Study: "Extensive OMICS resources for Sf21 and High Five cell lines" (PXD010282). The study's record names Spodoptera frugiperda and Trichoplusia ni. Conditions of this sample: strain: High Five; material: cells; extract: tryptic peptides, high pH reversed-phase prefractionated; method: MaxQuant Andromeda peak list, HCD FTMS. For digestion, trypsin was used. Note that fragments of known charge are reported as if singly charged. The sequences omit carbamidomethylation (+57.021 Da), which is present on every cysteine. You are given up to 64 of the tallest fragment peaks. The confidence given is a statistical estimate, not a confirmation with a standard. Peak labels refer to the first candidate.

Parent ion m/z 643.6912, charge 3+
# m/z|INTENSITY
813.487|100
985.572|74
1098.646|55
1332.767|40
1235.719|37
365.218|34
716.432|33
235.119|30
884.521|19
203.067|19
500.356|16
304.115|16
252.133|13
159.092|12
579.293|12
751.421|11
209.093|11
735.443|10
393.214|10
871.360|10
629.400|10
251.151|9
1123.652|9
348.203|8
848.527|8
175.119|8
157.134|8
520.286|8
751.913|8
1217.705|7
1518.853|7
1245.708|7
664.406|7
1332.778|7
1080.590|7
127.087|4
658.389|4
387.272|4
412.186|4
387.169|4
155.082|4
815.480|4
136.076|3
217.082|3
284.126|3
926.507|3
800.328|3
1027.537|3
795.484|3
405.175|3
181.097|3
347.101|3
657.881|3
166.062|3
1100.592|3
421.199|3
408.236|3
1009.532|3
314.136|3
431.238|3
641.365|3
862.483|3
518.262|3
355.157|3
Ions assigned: y1 (175.119) | y3 (387.272) | y4 (500.356) | y5 (629.400) | y6 (716.432) | y7 (813.487) | y8 (884.521) | y9 (985.572) | y10 (1098.646) | y11 (1235.719) | y12 (1332.767) | y13 (1518.853) | y11-H2O (1217.705) | y12-H2O++ (657.881) | y13-NH3++ (751.421) | b2-H2O (209.093) | b4-H2O (393.214) | b5-H2O (579.293) | b9-H2O (1027.537) | internal-SE (217.082) | internal-PH (235.119) | internal-HL (251.151) | internal-PSE (314.136) | internal-PHL (348.203) | internal-WPH (421.199) | internal-PHLTA (520.286) | imm. W (159.092) | y12-H2O++ isotope (658.389)
ID: EPALWPHLTAPSELLVR (confidence 99%)
Modified residues: none; Molecular formula: C90H141N23O24; Precursor mass error: -0.1 ppm; Backbone bonds with an ion: 12 of 16; Source protein: Uncharacterized protein LOC113504293 isoform X1 (LOC113504293, A0A7E5WNM7); Protein positions: 660-676; Organism: Trichoplusia ni; Order not shown by the fragments: E1-L4, L15-V16